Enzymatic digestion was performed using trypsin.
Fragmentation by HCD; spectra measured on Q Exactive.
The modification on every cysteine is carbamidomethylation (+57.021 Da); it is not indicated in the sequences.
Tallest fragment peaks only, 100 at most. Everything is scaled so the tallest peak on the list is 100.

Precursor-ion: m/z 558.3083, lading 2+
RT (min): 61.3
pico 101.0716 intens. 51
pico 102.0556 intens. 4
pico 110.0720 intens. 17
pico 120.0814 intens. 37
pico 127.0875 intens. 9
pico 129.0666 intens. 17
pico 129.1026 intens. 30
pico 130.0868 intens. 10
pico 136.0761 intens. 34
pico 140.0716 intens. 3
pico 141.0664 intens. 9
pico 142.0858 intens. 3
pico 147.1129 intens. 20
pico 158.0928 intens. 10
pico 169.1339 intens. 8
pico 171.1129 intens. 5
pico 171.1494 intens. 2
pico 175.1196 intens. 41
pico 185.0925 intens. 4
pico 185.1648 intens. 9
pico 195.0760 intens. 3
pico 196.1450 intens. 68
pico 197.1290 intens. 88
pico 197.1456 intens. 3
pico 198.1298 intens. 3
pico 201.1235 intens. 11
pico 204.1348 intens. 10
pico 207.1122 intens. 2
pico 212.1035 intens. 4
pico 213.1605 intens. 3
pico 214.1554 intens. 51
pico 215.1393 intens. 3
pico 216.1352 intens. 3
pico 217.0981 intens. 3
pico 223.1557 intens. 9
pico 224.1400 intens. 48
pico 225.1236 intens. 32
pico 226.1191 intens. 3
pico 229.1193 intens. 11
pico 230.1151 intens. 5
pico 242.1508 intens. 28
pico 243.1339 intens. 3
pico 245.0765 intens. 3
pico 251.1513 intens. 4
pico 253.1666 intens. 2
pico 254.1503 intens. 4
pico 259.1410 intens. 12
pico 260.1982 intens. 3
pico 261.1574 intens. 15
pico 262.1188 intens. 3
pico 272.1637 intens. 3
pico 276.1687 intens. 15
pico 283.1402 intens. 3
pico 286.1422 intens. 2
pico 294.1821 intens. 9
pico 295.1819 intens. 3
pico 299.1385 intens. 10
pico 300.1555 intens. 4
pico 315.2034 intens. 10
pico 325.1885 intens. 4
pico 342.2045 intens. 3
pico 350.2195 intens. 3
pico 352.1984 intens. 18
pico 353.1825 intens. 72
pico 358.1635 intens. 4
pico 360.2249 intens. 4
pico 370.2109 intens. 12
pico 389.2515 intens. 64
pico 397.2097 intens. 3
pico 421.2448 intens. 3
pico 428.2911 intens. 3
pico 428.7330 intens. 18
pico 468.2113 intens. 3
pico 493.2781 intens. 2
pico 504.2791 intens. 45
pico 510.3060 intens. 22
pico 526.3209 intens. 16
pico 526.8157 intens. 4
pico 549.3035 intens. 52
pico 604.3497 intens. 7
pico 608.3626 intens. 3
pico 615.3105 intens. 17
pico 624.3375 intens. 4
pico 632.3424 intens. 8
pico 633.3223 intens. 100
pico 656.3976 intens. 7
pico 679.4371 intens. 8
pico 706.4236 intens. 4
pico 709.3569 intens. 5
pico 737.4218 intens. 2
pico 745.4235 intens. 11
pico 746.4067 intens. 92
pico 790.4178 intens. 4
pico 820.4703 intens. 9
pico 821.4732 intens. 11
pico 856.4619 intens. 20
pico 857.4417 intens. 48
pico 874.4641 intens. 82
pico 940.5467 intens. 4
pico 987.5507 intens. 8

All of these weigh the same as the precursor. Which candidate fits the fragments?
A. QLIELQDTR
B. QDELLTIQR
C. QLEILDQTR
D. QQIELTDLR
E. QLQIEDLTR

E (QLQIEDLTR). How many b and y ions match? 6 for A, 2 for B, 7 for C, 5 for D and 10 for E.

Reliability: 0.99
Labelled peaks: y5 (633.3223), y6 (746.4067), int. LT-H2O (197.1290), y7 (874.4641), b3-NH3 (353.1825), y3 (389.2515), precursor-H2O(2+) (549.3035), a2 (214.1554), a1 (101.0716), y7-NH3 (857.4417), b2-H2O (224.1400), y4 (504.2791), y1 (175.1196), b2-NH3 (225.1236), b2 (242.1508), y7-H2O (856.4619), b3-H2O (352.1984), y7-H2O(2+) (428.7330), y5-H2O (615.3105), y2 (276.1687), b3 (370.2109), y2-NH3 (259.1410), int. DL-CO (201.1235), int. DL (229.1193), y1-NH3 (158.0928), y8 (987.5507), b6-H2O (709.3569), Imm-E (102.0556), int. IED (358.1635), int. LT (215.1393), int. IE (243.1339), int. ED (245.0765)